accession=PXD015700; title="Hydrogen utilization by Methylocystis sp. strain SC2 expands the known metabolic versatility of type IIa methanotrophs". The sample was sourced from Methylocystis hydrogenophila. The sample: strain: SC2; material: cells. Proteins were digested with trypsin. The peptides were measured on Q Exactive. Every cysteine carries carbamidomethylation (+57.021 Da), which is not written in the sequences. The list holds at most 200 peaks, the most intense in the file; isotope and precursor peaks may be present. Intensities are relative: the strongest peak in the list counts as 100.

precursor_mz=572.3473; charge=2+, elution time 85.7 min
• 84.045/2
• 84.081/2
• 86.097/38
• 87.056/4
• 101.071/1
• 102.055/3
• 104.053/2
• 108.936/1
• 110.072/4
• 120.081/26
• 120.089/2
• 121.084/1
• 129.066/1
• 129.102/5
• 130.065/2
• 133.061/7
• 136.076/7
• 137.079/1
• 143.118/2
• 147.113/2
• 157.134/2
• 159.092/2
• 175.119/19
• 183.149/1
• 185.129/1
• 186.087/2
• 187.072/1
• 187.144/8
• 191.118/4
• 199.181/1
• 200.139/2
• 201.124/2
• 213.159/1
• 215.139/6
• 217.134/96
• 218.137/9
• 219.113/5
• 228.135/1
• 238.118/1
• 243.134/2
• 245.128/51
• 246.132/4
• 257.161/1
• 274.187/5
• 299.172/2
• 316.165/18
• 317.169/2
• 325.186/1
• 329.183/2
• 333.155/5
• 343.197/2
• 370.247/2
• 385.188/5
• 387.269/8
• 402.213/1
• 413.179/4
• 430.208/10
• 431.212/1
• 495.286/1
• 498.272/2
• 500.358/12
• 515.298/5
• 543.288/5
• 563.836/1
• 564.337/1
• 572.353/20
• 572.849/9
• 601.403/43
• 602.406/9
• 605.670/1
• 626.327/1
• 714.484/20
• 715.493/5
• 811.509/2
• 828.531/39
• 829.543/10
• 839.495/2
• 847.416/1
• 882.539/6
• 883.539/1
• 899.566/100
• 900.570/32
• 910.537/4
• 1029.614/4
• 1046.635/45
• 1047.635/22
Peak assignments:
m/z 899.566: y8
m/z 217.134: a2
m/z 245.128: b2
m/z 1046.635: y9
m/z 601.403: y5
m/z 828.531: y7
m/z 86.097: imm. L/I
m/z 900.570: y8 13C
m/z 120.081: imm. F
m/z 1047.635: y9 13C
m/z 714.484: y6
m/z 175.119: y1
m/z 316.165: b3
m/z 500.358: y4
m/z 430.208: b4
m/z 218.137: a2 13C
m/z 602.406: y5 13C
m/z 187.144: int(LT-CO)
m/z 387.269: y3
m/z 882.539: y8-NH3
m/z 215.139: int(LT)
m/z 515.298: a5
m/z 715.493: y6 13C
m/z 543.288: b5
m/z 274.187: y2
m/z 333.155: int(FAN)
m/z 219.113: int(FA)
m/z 87.056: imm. N
m/z 246.132: b2 13C
m/z 1029.614: y9-NH3
m/z 191.118: int(FA-CO)
m/z 413.179: b4-NH3
m/z 186.087: int(AN)
m/z 200.139: int(NL-CO)
m/z 370.247: y3-NH3
m/z 317.169: b3 13C
m/z 329.183: int(NLT)
m/z 811.509: y7-NH3
m/z 299.172: int(ANL)
m/z 402.213: a4
m/z 883.539: y8-NH3 13C
m/z 563.836: parent-NH3²⁺
m/z 564.337: parent-NH3²⁺ 13C
m/z 121.084: imm. F 13C
m/z 626.327: b6-H2O
m/z 257.161: y2-NH3
m/z 228.135: int(NL)
m/z 431.212: b4 13C
m/z 213.159: int(IV)
Candidate: PFANLTIIVR (99%)
Formula: C54H90N14O13; Calculated monoisotopic mass: 1142.6812 Da; Error: -1.0 ppm; Intensity explained: 85%; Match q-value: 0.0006; Observed mass: 1142.680 Da; Order not fixed by the main ion series: none